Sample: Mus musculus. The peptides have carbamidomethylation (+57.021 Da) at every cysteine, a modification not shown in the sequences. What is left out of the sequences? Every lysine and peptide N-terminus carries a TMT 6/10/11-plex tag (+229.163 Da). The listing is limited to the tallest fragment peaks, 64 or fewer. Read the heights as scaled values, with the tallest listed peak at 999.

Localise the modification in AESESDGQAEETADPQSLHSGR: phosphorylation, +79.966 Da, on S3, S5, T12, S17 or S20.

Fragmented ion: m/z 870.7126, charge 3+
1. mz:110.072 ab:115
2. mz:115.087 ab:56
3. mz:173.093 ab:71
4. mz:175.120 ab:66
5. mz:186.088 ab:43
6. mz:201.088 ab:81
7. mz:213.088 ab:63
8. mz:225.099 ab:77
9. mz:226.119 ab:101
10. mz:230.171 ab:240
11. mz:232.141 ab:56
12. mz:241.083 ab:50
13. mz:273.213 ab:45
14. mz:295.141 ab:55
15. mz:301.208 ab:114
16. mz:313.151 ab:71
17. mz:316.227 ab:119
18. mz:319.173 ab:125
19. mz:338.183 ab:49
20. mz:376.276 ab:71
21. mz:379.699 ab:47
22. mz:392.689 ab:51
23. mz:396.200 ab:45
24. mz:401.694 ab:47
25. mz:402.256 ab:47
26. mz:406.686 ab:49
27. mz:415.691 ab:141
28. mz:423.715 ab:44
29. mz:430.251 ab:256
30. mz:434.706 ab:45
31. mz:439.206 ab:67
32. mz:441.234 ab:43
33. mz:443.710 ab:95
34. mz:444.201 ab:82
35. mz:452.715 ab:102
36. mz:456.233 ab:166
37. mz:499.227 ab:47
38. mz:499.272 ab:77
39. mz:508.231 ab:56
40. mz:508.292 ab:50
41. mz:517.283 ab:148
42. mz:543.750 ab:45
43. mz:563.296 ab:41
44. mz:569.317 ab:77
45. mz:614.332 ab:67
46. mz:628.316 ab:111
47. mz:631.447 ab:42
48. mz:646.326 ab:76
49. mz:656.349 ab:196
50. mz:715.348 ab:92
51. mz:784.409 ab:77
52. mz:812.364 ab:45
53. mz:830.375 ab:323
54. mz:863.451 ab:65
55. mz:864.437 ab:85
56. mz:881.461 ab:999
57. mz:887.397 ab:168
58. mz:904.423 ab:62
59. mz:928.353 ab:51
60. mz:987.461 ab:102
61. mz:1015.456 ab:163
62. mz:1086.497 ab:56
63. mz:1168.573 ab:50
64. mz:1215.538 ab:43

b3 at 517.283 and b4 at 646.326 can be explained by S5 but not by S3. What is seen for b6 at 928.353 and y11 at 1168.573 fits S5 and does not fit T12. The fragment evidence, y6 at 656.349, y7 at 784.409 and y8 at 881.461, agrees with S5 but not with S17. The peptide is AESES[+79.9663]DGQAEETADPQSLHSGR, with the modification on S5.

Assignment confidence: 0.98
Matched peaks:
110.072	imm H
173.093	internal TA
175.120	y1
186.088	internal GQ
201.088	internal AE
213.088	internal DP
225.099	internal HS
226.119	internal PQ
230.171	tag ion
232.141	y2
273.213	a1
295.141	internal PQS-H2O
301.208	b1
313.151	internal PQS
319.173	y3
338.183	internal SLH
402.256	a2
430.251	b2
439.206	y4-NH3
441.234	y8(2+)
456.233	y4
499.272	b3-H2O
517.283	b3
563.296	internal PQSLH
569.317	y5
628.316	b4-H2O
646.326	b4
656.349	y6
715.348	b5-H3PO4
784.409	y7
830.375	b6-H3PO4
863.451	y8-H2O
864.437	y8-NH3
881.461	y8
887.397	b7-H3PO4
928.353	b6
1015.456	b8-H3PO4
1086.497	b9-H3PO4
1168.573	y11
1215.538	b10-H3PO4